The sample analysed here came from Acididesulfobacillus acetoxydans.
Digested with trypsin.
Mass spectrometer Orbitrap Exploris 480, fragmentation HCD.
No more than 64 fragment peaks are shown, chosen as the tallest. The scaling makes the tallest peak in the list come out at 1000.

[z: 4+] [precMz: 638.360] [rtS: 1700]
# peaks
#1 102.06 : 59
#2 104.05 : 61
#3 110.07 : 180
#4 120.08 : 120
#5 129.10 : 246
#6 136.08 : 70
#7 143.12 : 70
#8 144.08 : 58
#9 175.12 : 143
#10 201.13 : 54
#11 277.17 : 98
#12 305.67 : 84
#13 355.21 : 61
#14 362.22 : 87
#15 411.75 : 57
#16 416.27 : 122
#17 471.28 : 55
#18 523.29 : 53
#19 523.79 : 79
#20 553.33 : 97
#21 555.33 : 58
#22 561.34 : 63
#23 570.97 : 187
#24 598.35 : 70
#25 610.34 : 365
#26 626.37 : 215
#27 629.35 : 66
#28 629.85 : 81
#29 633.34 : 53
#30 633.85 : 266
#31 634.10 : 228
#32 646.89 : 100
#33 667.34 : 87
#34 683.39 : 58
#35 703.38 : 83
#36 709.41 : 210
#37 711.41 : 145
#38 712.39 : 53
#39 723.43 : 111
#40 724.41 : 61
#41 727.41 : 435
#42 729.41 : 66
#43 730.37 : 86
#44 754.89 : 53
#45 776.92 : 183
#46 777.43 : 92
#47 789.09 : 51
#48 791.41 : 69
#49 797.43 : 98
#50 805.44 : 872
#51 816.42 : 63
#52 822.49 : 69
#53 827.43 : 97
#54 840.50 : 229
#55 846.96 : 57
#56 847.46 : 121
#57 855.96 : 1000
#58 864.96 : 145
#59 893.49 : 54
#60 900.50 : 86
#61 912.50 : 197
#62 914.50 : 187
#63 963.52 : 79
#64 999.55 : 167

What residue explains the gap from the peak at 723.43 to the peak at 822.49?
Delta = 99.06; match: valine (V) (residue mass 99.07).

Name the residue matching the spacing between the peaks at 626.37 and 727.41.
A difference of 101.04 is observed; it matches threonine (T), residue mass 101.05.

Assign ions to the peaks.
y1 +R: 175.12
y3 +LQ: 416.27
y4 +H: 553.33
y4 2+: 277.17
y5 +G: 610.34
y5 2+: 305.67
y6 +L: 723.43
y6 2+: 362.22
y7 +V: 822.49
y7 2+: 411.75
y11 2+: 646.89
y12 2+ +E: 711.41
y13 2+ +M: 776.92
y14 2+ +G: 805.44
y15 2+ +T: 855.96
y15 3+: 570.97
y16 2+ +L: 912.50
b5: 555.33
b6 +A: 626.37
b7 +T: 727.41
b8 +L: 840.50
b9 2+ +T: 471.28
b16 2+: 864.96
b17 2+ +V: 914.50
b19 2+ +LG: 999.55
b20 3+ +H: 712.39
y15-H2O 2+: 846.96
y15-NH3 2+: 847.46
b7-H2O: 709.41
b7-H2O 2+: 355.21
a2: 143.12
p-H2O 4+: 633.85
p-NH3 4+: 634.10
int VT: 201.13
imm E: 102.06
imm M: 104.05
imm H: 110.07

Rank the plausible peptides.
VARDLATLTGMENRVTVLGHLQR
Confidence: 99%

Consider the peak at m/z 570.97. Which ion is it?
At m/z 570.97 the ion is y15 3+, which denotes the last 15 residues (TGMENRVTVLGHLQR), charge 3+.